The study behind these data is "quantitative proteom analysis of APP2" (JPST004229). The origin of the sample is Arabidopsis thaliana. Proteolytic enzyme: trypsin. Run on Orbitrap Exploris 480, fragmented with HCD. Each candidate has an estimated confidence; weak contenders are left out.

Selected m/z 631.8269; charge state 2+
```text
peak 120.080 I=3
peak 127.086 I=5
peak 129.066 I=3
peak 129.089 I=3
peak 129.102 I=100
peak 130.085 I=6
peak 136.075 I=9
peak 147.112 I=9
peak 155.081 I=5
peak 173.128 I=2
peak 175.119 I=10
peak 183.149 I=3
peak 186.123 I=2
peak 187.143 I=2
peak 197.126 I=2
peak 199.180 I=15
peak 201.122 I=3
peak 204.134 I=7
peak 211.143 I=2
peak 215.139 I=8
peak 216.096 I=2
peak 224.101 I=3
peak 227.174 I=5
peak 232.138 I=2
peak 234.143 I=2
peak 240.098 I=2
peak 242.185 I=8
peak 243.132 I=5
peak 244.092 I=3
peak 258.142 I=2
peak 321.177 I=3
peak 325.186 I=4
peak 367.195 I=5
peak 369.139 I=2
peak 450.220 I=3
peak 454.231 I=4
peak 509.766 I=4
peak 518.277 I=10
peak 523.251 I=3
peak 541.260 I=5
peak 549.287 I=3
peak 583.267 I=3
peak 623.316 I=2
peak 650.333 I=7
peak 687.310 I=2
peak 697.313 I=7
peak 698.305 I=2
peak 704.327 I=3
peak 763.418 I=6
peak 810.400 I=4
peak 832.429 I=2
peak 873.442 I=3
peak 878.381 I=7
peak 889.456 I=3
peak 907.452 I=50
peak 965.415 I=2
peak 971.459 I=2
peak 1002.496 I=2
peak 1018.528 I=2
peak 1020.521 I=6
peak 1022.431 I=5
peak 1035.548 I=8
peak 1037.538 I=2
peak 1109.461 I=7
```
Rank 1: LEEQLTVESSK
ID confidence: 0.99
Mods: none
Chemical formula: C53H91N13O22
Explained intensity: 40%
Cleavages seen: 8 of 10
Peak labels:
129.102,y1-H2O
130.085,y1-NH3
147.112,y1
215.139,a2
234.143,y2
243.132,b2
321.177,y3
450.220,y4
549.287,y5
623.316,prec-NH3(2+)
650.333,y6
763.418,y7
1002.496,y9-H2O
1020.521,y9